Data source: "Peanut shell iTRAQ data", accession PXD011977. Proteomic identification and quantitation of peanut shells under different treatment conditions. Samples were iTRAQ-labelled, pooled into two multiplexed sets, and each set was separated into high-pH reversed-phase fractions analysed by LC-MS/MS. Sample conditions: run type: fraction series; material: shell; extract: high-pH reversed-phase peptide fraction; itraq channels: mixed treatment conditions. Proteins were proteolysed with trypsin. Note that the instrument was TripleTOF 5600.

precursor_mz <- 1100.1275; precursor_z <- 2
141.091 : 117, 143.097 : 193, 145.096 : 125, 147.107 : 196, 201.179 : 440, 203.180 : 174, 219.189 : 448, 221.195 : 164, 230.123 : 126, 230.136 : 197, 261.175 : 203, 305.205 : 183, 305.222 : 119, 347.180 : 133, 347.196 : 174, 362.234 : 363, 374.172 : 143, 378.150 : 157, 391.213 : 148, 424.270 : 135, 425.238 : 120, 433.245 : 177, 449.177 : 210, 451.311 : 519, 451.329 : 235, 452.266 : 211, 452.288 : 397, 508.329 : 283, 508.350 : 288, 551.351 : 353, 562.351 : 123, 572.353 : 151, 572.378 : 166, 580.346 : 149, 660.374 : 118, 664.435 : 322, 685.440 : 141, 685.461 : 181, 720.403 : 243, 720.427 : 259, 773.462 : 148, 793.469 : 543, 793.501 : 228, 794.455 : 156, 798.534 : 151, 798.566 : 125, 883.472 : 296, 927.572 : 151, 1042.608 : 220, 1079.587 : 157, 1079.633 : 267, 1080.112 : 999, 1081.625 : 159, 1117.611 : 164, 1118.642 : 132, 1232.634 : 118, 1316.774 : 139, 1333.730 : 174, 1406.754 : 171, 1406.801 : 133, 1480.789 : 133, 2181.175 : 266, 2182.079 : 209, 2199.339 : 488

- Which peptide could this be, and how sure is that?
  (+304.21)-FVIEPVEVVYPDGK(+304.21)
Confidence: 0.99

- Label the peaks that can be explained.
  - 451.311: y1
- 508.350: y2
- 720.427: y4
- 883.472: y5
- 1081.625: y7
- 1406.801: y10
- 452.288: b1
- 551.351: b2
- 664.435: b3
- 793.469: b4
- 1118.642: b7
- 1316.774: b9
- 425.238: internal PVEV